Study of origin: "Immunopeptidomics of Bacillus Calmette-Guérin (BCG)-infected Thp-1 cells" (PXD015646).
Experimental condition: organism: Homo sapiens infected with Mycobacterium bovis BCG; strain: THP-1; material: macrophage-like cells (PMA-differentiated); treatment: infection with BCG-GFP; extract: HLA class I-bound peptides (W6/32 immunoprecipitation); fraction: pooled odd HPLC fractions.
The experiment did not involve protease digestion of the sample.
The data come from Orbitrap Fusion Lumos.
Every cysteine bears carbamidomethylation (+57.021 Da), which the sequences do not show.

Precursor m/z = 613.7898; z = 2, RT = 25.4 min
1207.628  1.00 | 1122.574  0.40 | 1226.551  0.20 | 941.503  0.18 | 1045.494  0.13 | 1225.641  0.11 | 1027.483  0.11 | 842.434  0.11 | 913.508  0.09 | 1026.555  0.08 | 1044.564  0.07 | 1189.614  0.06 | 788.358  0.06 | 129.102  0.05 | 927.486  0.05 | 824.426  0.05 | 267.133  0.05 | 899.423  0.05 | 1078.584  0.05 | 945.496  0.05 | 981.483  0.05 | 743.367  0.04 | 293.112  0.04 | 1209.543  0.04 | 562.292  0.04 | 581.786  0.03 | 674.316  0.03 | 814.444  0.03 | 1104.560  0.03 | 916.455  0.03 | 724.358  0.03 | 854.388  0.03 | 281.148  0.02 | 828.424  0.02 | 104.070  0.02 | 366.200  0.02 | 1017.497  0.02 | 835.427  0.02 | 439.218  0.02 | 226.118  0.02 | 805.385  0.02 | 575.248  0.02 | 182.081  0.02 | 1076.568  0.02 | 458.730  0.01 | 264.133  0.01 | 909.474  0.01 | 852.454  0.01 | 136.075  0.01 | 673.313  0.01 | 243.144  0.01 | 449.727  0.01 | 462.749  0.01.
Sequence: M[Oxidation]PKSDVNKEY
Confidence: secure
Other candidates: none
Molecular formula: C52H83N13O19S
Calculated monoisotopic mass: 1225.5649 Da
Mass error: +0.1 ppm
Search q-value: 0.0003
Source protein: Pre-mRNA-splicing factor RBM22 (RBM22, Q9NW64)
Location: 107-116
Measured neutral mass: 1225.565 Da
Ions assigned: 136.075 -> Imm-Y | 182.081 -> y1 | 293.112 -> y2-H2O | 439.218 -> y3 | 449.727 -> b8-H2O++ | 458.730 -> b8++ | 575.248 -> b5 | 581.786 -> precursor-CH4SO++ | 674.316 -> b6 | 724.358 -> b7-CH4SO | 788.358 -> b7 | 852.454 -> b8-CH4SO | 854.388 -> y7 | 899.423 -> b8-NH3 | 916.455 -> b8 | 1017.497 -> a9 | 1027.483 -> b9-H2O | 1045.494 -> b9